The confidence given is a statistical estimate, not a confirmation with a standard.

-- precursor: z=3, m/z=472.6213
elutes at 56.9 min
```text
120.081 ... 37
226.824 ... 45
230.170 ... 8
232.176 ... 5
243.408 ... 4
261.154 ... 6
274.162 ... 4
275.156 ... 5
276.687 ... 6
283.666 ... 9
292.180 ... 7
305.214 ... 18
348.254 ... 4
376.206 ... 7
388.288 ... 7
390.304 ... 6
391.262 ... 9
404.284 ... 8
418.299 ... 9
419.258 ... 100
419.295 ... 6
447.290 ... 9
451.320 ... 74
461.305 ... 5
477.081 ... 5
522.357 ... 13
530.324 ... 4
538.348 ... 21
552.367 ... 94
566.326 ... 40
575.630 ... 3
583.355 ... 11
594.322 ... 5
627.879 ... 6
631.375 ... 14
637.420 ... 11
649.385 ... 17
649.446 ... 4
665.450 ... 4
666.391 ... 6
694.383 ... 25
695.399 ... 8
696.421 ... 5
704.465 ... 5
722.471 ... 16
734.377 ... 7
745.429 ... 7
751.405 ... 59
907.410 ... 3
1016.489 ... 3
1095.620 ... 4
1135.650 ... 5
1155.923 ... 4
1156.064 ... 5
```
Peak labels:
b1: 419.258
y2: 552.367
y1: 451.320
b4: 751.405
b2: 566.326
immonium F: 120.081
b3: 694.383
cleaved tag: 305.214
y4: 722.471
a1: 391.262
b4-NH3: 734.377
a3: 666.391
y2++: 276.687
y4-H2O: 704.465
y3: 665.450
Sequences that fit:
1. (+304.21)-NFQGITK(+304.21): 99%
Monoisotopic mass: 1414.8429 Da | Intensity explained: 61% | Bonds covered: 6 of 6 | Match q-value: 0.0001 | Organism: Bdellovibrio bacteriovorus

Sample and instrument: Sample: Bdellovibrio bacteriovorus HD100. Conditions of this sample: strain: HD100 and K-12 MG1655; material: cell pellet; genotype: wild type; medium: Ca/HEPES buffer. The digestion used trypsin. What were the spectra measured on? Orbitrap Fusion Lumos.